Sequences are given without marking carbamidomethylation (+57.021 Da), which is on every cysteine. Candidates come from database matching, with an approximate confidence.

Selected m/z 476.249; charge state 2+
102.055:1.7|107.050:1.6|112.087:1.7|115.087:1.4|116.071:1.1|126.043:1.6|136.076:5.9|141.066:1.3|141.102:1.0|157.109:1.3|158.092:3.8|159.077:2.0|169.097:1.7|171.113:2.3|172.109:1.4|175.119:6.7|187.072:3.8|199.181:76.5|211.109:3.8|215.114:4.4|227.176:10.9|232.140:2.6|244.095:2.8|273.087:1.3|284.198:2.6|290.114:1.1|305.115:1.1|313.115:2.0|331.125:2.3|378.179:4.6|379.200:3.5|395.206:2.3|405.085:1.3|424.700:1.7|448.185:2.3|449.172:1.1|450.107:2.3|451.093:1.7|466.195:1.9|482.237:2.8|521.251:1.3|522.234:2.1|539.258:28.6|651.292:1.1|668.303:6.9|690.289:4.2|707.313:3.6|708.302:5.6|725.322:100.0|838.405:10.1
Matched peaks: 175.119 = y1 +R, 232.140 = y2 +G, 395.206 = y3 +Y, 482.237 = y4 +S, 539.258 = y5 +G, 668.303 = y6 +E, 725.322 = y7 +G, 838.405 = y8 +I, 227.176 = b2 +LI, 284.198 = b3 +G, 157.109 = y1-18, 158.092 = y1-17, 215.114 = y2-17, 378.179 = y3-17, 521.251 = y5-18, 522.234 = y5-17, 707.313 = y7-18, 708.302 = y7-17, 199.181 = a2, 159.077 = GE-28 internal, 171.113 = IG internal, 187.072 = GE internal, 244.095 = GEG internal, 331.125 = GEGS internal, 102.055 = E immonium, 112.087 = R-17 immonium, 136.076 = Y immonium
Candidate sequences: {"LIGEGSYGR": 0.99}
PTMs: none
Theoretical neutral mass: 950.4821 Da
Bonds covered: 8 of 8
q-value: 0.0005
Cleavage: one end was not made by the enzyme
Residues whose order the peaks leave open: none

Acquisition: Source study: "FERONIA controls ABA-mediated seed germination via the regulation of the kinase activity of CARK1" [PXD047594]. Sampled organism(s): Arabidopsis thaliana. Sample conditions: material: immunoprecipitated protein; extract: immunoprecipitation, tryptic digest. Protein cleavage by trypsin. Run on Q Exactive HF, fragmented with HCD.